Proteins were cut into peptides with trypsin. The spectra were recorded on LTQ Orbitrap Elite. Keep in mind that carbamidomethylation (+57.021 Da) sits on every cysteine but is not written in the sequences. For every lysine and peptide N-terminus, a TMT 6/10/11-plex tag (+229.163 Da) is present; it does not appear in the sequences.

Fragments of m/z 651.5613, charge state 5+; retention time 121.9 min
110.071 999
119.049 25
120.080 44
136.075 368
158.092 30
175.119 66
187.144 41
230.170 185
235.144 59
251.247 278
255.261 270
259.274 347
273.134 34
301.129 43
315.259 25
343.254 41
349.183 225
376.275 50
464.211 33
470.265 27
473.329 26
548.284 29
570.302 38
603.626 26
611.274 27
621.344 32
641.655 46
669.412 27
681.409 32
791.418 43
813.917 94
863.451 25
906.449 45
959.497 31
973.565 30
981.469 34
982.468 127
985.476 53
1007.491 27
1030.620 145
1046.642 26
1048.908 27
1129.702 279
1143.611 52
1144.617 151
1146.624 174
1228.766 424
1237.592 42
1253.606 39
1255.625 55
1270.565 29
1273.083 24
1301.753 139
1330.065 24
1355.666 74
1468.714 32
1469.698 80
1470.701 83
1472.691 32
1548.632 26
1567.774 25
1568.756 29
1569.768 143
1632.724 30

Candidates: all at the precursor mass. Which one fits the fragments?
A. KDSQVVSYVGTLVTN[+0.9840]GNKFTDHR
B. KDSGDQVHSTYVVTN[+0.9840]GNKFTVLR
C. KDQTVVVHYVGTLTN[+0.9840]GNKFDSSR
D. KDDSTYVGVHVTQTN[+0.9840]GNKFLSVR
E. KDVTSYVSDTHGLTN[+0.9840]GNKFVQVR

Option C: KDQTVVVHYVGTLTN[+0.9840]GNKFDSSR.

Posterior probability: 0.90
Could also be: KDQTVVVHYVGTLTNGN[+0.9840]KFDSSR - 0.05
Fragment matches for the leading candidate:
- H immonium, 110.071
- F immonium, 120.080
- Y immonium, 136.075
- y1-NH3, 158.092
- y1, 175.119
- intact tag, 230.170
- int HY-CO, 273.134
- int HY, 301.129
- y3, 349.183
- y4, 464.211
- y8++, 570.302
- y5, 611.274
- y13++, 813.917
- y14++, 863.451
- b5, 1030.620
- b6, 1129.702
- b17++, 1143.611
- b7, 1228.766
- y9-NH3, 1237.592
- y10, 1355.666